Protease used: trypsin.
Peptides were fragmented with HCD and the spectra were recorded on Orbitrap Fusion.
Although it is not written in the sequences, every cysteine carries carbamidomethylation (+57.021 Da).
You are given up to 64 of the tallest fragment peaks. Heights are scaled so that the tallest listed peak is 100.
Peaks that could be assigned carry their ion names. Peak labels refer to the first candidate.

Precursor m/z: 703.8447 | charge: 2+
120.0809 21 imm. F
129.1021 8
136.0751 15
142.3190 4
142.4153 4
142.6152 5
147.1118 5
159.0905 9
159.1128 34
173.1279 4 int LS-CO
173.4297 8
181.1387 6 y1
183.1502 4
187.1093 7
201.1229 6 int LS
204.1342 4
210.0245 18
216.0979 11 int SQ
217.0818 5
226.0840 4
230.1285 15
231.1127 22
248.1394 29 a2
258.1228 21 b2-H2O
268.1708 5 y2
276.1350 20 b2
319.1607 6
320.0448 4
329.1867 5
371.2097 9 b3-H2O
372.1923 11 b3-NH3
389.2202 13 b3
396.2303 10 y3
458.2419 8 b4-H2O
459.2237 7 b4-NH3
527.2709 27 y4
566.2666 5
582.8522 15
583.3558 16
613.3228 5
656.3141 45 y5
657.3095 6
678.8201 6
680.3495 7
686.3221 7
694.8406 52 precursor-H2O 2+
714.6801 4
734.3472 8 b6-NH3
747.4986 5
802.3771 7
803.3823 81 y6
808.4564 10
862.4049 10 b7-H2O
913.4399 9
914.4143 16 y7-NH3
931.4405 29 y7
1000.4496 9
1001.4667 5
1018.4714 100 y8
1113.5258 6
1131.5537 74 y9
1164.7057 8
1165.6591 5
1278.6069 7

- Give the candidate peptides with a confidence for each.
  - QFLSQFEMQSR[+6.0201] (prob. 99%)

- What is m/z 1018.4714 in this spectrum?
  Peak m/z 1018.4714 -> y8: the last 8 residues (SQFEMQSR), charge 1+.

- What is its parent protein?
  Cleavage and polyadenylation specificity factor subunit 6 (CPSF6, Q16630), residues 162 to 172.

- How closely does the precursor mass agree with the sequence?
  Calculated m/z: 703.8451; error: -0.5 ppm.